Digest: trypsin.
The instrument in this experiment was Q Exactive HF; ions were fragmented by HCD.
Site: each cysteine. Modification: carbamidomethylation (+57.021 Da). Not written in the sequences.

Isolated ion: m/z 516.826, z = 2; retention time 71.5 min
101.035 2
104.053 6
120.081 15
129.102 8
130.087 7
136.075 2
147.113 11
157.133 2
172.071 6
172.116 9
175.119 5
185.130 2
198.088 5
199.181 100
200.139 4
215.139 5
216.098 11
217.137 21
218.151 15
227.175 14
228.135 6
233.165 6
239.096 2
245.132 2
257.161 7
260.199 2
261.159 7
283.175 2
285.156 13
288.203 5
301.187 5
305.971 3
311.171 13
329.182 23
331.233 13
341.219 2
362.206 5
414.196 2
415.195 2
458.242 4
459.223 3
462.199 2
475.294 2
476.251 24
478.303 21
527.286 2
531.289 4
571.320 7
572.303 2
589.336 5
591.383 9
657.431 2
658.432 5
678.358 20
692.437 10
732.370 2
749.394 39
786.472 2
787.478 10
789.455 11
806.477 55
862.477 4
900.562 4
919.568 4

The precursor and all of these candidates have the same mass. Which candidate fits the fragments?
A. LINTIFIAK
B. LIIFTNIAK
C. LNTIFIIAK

Best fit: A
b and y ions that find a matching peak: 10 for A, 6 for B and 8 for C.

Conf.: almost certain
Ions assigned:
y1	147.113
y2	218.151
y3	331.233
y4	478.303
y5	591.383
y6	692.437
y7	806.477
y8	919.568
b2	227.175
b3	341.219
y1-18	129.102
y1-17	130.087
y2-18	200.139
y7-17	789.455
a2	199.181
internal IA-28	157.133
internal IA	185.130
internal NT-18	198.088
internal TI	215.139
internal NT	216.098
internal IN	228.135
internal IF-28	233.165
internal IF	261.159
internal INT-18	311.171
internal INT	329.182
internal TIF	362.206
internal TIFI	475.294
internal NTIF	476.251
Imm-F	120.081